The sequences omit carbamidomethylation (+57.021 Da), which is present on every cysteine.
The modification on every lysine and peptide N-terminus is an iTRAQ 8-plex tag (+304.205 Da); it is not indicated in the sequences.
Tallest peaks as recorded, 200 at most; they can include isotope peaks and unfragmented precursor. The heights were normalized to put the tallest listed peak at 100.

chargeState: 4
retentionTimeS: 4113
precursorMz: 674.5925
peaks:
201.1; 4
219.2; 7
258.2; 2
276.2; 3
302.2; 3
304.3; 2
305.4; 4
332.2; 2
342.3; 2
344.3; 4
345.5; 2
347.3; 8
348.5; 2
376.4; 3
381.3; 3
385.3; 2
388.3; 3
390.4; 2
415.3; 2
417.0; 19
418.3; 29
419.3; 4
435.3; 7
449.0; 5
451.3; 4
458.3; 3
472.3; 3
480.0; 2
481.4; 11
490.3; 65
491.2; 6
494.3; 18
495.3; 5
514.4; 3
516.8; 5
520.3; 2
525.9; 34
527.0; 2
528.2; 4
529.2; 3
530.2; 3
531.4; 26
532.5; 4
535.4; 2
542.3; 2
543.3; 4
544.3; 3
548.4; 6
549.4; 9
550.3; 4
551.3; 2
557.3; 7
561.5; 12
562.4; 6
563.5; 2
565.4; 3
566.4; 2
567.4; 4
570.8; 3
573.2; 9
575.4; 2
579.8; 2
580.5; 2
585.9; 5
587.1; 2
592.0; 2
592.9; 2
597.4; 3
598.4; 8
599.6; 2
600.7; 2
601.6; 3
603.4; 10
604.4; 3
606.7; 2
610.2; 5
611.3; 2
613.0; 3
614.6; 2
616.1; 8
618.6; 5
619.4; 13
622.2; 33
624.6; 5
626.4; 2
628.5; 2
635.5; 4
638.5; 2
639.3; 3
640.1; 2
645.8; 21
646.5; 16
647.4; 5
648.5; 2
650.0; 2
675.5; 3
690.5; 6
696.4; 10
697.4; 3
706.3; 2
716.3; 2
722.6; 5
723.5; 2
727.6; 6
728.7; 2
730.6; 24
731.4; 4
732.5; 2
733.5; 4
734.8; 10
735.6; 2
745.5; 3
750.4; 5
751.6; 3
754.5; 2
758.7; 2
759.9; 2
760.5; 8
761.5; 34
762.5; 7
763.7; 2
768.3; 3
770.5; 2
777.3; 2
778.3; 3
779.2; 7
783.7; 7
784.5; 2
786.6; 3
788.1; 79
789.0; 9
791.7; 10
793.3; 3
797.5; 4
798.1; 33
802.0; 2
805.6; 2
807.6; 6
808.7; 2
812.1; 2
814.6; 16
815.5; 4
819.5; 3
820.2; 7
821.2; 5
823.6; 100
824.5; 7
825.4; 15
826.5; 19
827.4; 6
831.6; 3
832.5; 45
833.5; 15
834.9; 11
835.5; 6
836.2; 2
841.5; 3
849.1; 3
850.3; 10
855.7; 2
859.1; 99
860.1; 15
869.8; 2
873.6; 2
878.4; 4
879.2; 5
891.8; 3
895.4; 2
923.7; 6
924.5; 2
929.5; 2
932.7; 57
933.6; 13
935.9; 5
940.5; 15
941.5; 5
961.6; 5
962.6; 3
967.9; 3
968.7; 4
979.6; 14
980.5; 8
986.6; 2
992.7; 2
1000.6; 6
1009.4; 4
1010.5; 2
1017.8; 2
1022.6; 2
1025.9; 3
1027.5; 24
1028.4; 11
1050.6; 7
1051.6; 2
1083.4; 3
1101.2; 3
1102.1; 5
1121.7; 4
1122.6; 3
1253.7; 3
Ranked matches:
  LLDDAM(ox)AADKSDEW(ox)FATR (confidence 0.90)
Modified residues: oxidation on M6 and oxidation on W14
Elemental formula: C103[13C]14H183N29[15N]2O39S
Precursor error: -0.4 ppm
Share of listed intensity explained: 59%
Backbone bonds with an ion: 16 of 17
Neutral mass: 2694.341 Da
Residues the ladder does not order: T17-R18
Identified fragments: 276.2 is y2, 347.3 is y3, 417.0 is b5(2+), 418.3 is b1, 419.3 is b1 iso1, 490.3 is b6(2+), 494.3 is y4, 495.3 is y4 iso1, 525.9 is y10(3+) or b7(2+), 531.4 is b2, 532.5 is b2 iso1, 549.4 is y11(3+), 561.5 is b8(2+), 573.2 is y12(3+), 622.2 is y13(3+), 645.8 is y14(3+), 646.5 is b3, 647.4 is b3 iso1, 696.4 is y5, 697.4 is y5 iso1, 730.6 is y9(2+), 761.5 is b4, 762.5 is b4 iso1, 788.1 is y10(2+), 814.6 is y11-H2O(2+) or b5-H2O, 823.6 is y11(2+), 825.4 is y6, 832.5 is b5, 833.5 is b5 iso1, 834.9 is b10(2+), 859.1 is y12(2+), 932.7 is y13(2+), 940.5 is y7, 941.5 is y7 iso1, 979.6 is b6, 980.5 is b6 iso1, 1027.5 is y8, 1028.4 is y8 iso1, 1050.6 is b7, 1051.6 is b7 iso1, 1121.7 is b8, 1122.6 is b8 iso1

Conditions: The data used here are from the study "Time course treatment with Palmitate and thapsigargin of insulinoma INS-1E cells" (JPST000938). Source organism: Rattus rattus. Recorded for this sample: material: INS-1E insulinoma cells; strain: INS-1E. The sample was digested using trypsin. Spectra were acquired by CID fragmentation; the instrument was LTQ Orbitrap Velos. The fragment scans are low resolution (about ±0.5 m/z).